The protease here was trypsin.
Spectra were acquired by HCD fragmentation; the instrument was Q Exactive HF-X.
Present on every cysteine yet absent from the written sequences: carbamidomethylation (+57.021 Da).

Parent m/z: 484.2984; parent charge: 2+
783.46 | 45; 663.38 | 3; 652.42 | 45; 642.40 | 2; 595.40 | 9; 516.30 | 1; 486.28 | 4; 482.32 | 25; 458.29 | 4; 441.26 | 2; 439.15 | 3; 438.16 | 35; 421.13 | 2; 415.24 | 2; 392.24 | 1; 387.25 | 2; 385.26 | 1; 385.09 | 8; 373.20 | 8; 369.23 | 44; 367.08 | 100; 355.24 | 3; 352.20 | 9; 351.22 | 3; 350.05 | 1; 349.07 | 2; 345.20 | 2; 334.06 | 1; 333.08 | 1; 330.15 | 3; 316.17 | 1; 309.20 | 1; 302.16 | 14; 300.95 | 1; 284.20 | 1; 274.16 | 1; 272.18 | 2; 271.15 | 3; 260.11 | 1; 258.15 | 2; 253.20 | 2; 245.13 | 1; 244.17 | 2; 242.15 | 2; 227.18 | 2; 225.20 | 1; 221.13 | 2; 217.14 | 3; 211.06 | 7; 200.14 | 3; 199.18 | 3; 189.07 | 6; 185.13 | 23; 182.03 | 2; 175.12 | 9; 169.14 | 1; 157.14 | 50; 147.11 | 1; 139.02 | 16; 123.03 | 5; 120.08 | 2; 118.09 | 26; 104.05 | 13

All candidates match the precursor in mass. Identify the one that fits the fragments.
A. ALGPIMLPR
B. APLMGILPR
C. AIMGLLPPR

Candidate C: AIMGLLPPR. In terms of matched b and y ions, the counts are 8 for A, 3 for B and 12 for C.

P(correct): 99%
Marked peaks: Imm-M (104.05), a2 (157.14), y1 (175.12), b2 (185.13), int. MG (189.07), int. LL-CO (199.18), int. IM-CO (217.14), int. LL (227.18), int. IM (245.13), y2 (272.18), int. GLL (284.20), int. IMG (302.16), b3 (316.17), a4 (345.20), y3-H2O (351.22), y3-NH3 (352.20), y3 (369.23), b4 (373.20), y7²⁺ (392.24), int. IMGL (415.24), a5 (458.29), y4 (482.32), b5 (486.28), y5 (595.40), y6 (652.42), y7 (783.46)